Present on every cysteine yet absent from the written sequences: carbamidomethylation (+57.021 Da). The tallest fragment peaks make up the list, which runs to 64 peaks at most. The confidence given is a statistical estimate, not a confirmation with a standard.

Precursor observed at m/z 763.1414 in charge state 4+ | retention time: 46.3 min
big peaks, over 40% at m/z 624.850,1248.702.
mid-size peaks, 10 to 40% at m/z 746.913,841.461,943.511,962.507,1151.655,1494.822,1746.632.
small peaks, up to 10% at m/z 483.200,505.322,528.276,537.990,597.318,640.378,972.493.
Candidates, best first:
1) DFDNIAEVELGAPWPFPPLEATATLAHK, probability 60%
2) something else, probability 40%
Ion assignments: 624.850 is y12++; 1248.702 is y12; 1151.655 is y11; 746.913 is y14++; 943.511 is y18-H2O++; 640.378 is y6

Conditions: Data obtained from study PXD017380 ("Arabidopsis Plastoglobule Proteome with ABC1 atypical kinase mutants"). Source species: Arabidopsis thaliana. The sample: strain: Col-0; time: 2.5 weeks growth; medium: soil, 16 hour photoperiod. The protease used was trypsin. Spectra were acquired on Q Exactive.